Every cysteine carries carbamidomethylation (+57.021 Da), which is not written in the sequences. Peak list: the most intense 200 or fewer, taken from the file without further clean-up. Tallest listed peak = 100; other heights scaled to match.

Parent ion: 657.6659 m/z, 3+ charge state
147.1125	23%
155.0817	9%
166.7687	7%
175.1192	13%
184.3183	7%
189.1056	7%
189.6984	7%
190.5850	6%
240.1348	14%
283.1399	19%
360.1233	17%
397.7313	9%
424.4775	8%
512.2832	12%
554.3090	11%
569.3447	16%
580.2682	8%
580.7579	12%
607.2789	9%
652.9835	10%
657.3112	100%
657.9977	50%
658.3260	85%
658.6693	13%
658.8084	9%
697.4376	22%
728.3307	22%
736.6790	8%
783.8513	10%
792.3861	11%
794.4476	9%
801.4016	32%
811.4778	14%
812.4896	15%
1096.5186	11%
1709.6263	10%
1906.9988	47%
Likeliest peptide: RLVAEKNPDM[Oxidation]PADELEK
Estimated probability: 90%
Molecular formula: C83H139N23O30S
Theoretical neutral mass: 1969.9779 Da
Bond coverage: 6 of 16
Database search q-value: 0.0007
Source protein: Arginine--tRNA ligase (argS, A0ABD0BUD5)
Position in protein: 403-419
Observed mass: 1969.976 Da
Order taken from the database: R1-E5, P8-D9, P11-E16
Labelled peaks:
147.1125 y1
360.1233 internal PDM[Oxidation]
397.7313 b7-NH3++
512.2832 b9++
569.3447 b5
580.7579 y10++
697.4376 b6
794.4476 b7-NH3
801.4016 y7
811.4778 b7
1096.5186 y10-CH4SO

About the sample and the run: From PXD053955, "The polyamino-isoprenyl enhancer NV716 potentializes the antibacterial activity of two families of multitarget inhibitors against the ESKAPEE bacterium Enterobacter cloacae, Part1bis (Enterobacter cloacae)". This one is from Enterobacter cloacae. Sample conditions: strain: ATCC 23355; material: cell lysate; extract: streptavidin enrichment of click-labelled proteins. Digest: trypsin. Instrument: Q Exactive Plus. The software merged each recognised isotope cluster into one peak at charge 1.